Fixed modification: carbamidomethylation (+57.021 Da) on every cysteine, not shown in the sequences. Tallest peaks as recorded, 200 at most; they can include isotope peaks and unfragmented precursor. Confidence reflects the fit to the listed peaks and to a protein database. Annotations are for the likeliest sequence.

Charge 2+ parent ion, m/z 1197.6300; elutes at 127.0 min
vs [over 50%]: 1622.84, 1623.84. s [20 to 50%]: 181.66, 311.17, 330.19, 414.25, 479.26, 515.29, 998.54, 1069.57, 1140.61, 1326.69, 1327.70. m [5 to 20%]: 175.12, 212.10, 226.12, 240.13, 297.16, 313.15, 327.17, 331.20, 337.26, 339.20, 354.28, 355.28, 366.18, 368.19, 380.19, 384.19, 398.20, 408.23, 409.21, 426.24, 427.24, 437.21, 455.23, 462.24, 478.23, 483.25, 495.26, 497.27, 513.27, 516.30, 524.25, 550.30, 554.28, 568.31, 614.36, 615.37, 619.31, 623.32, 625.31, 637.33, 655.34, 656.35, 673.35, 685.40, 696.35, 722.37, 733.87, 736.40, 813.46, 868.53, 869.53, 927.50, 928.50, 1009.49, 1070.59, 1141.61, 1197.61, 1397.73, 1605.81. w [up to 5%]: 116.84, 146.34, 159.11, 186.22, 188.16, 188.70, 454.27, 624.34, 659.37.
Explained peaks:
y1+ 175.12
y4+ 414.25
y5+ 515.29
y6+ 614.36
y7+ 685.40
y8+ 813.46
y9+ 927.50
y10+ 998.54
y11+ 1069.57
y12+ 1140.61
y13+ 1326.69
y14+ 1397.73
y16+ 1622.84
b8+ 673.35
y16-NH3+ 1605.81
b3-H2O+ 212.10
b4-H2O+ 311.17
b5-H2O+ 368.19
b6-H2O+ 455.23
b7-H2O+ 568.31
b8-H2O+ 655.34
int(PQ) 226.12
int(PAA) 240.13
int(PQA) 297.16
int(PQAWAA) 625.31
y5+ isotope 516.30
y6+ isotope 615.37
b8-H2O+ isotope 656.35
y9+ isotope 928.50
y12+ isotope 1141.61
y13+ isotope 1327.70
y16+ isotope 1623.84
Best candidate: AASVGSLSVPQAWAAANQAVTPAAR
Estimated confidence: confident, 99%
Mods: none
Calculated monoisotopic mass: 2393.2452 Da
Explained intensity: 59%
Backbone bonds with an ion: 14 of 24

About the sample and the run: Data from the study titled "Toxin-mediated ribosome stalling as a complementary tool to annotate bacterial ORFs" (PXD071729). The sample under study is from Mycobacterium tuberculosis H37Rv. The digest was prepared with trypsin. Recorded on Orbitrap Eclipse.